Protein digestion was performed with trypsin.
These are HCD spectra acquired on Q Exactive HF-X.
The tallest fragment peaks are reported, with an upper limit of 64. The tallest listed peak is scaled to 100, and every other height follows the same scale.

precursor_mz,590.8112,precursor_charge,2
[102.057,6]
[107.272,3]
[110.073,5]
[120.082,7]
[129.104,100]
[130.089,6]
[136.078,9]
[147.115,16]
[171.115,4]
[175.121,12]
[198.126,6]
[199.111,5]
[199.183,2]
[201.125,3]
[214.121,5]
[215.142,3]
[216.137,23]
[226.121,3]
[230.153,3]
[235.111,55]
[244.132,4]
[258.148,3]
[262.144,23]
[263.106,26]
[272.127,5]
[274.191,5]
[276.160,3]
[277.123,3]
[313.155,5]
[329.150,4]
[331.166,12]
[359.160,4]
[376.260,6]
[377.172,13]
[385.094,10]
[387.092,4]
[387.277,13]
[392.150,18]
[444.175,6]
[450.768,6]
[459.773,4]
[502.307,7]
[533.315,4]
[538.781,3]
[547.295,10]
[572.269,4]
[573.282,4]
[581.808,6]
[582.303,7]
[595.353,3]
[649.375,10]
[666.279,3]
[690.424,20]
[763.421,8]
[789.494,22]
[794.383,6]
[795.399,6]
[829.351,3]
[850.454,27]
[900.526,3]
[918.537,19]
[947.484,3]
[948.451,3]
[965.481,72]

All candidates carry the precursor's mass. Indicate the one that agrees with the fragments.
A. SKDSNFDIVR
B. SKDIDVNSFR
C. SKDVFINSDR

Answer: A, SKDSNFDIVR.

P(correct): 99%
Fragment matches:
- 965.48: y8+
- 850.45: y7+
- 216.14: b2+
- 387.28: y3+
- 331.17: b3+
- 175.12: y1+
- 547.30: y9++
- 649.38: y5+
- 763.42: y6+
- 502.31: y4+
- 120.08: F immonium
- 198.13: b2-H2O+
- 581.81: parent-H2O++
- 199.11: b2-NH3+
- 313.16: b3-H2O+
- 274.19: y2+
- 948.45: y8-NH3+
- 538.78: y9-NH3++
Another precursor seems to contribute: DFEVTNVTKK, charge 2, m/z 590.82; its peaks: y1+ 147.12, b2+ 263.11, y3+ 376.26, b3+ 392.15, y6+ 690.42, y7+ 789.49, y8+ 918.54